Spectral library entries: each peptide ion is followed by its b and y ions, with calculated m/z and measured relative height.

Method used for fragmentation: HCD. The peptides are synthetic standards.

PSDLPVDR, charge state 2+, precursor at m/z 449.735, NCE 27
175.119/16.0 "y1";
185.092/23.5 "b2";
243.637/1.1 "y4^2+";
290.146/1.7 "y2";
300.119/50.3 "b3";
389.214/3.2 "y3";
413.203/22.8 "b4";
486.267/100.0 "y4";
510.256/1.5 "b5";
599.351/34.4 "y5";
714.378/52.1 "y6";
724.351/2.7 "b7";
801.410/83.8 "y7"

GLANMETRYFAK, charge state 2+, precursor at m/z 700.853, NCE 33
147.113/59.3 "y1";
171.113/100.0 "b2";
218.150/43.2 "y2";
242.150/31.9 "b3";
356.193/11.7 "b4";
365.218/13.4 "y3";
437.216/6.0 "b8^2+";
487.233/2.8 "b5";
523.260/13.6 "y8^2+";
528.282/12.3 "y4";
580.282/36.3 "y9^2+";
615.800/64.6 "y10^2+";
672.342/11.5 "y11^2+";
684.383/13.0 "y5";
785.430/63.6 "y6";
873.425/21.6 "b8";
914.473/86.8 "y7";
1036.488/23.2 "b9";
1045.514/77.9 "y8";
1159.556/82.1 "y9";
1183.556/31.7 "b10";
1230.594/75.7 "y10";
1254.594/27.5 "b11"

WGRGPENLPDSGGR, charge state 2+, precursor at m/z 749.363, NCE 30
175.119/8.2 "y1";
232.140/0.9 "y2";
244.108/0.8 "b2";
289.162/2.2 "y3";
376.194/100.0 "y4";
399.188/0.6 "b7^2+";
400.209/15.4 "b3";
457.231/2.8 "b4";
491.221/1.9 "y5";
588.274/19.0 "y6";
627.813/4.6 "y12^2+";
656.324/2.9 "y13^2+";
683.326/11.4 "b6";
701.358/5.5 "y7";
797.369/6.0 "b7";
815.401/12.4 "y8";
910.453/13.0 "b8";
944.443/1.2 "y9";
1041.496/5.7 "y10";
1098.517/21.5 "y11";
1122.533/60.4 "b10";
1209.565/1.3 "b11";
1266.586/1.1 "b12";
1323.608/3.9 "b13"

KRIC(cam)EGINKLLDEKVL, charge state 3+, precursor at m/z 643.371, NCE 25
132.102/49.1 "y1";
231.170/37.2 "y2";
429.237/22.6 "b7^2+";
486.258/18.0 "b8^2+";
488.308/24.7 "y4";
550.306/35.6 "b9^2+";
606.848/58.6 "b10^2+";
663.390/22.7 "b11^2+";
716.419/26.8 "y6";
720.903/71.6 "b12^2+";
785.424/66.1 "b13^2+";
849.472/100.0 "b14^2+"